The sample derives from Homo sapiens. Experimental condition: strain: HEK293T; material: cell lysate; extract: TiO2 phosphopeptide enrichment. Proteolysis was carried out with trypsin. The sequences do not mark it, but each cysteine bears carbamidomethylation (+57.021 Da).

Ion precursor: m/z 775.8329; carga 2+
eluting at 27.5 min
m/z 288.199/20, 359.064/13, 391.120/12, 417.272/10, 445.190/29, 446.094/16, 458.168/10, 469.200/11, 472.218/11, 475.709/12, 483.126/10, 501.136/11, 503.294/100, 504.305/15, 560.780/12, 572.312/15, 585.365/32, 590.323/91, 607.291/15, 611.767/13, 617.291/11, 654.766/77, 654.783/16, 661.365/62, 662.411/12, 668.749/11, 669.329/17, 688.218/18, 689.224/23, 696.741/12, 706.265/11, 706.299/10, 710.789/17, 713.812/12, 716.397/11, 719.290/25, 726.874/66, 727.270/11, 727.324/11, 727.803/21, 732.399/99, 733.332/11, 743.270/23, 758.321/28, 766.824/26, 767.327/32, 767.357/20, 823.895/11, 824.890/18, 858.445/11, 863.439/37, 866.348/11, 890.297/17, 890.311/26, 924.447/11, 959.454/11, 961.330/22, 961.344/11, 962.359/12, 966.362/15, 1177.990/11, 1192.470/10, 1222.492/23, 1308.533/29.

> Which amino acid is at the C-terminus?
Arginine, R.

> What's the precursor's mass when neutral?
1549.651 Da, where the mass equals 2 times (m/z − 1.00728).

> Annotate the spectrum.
- y2, 288.199
- y4, 503.294
- y5, 590.323
- y6, 661.365
- y7, 732.399
- y8, 863.439
- y11, 1308.533
- y11++, 654.766
- y12++, 719.290
- b4, 445.190
- b5, 688.218
- b7, 890.297
- b8, 961.344
- y5-H2O, 572.312
- precursor-H2O++, 766.824
- precursor-NH3++, 767.327
- internal-DY(+79.97), 359.064
- internal-SDY(+79.97), 446.094

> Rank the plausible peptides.
LESDY(+79.97)MAASSQLR [98%]

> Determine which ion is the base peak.
m/z 503.294: y4, the last 4 residues (SQLR), charge 1+.

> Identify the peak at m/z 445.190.
The peak at m/z 445.190 is the ion b4, which here means the first 4 residues (LESD), charge 1+.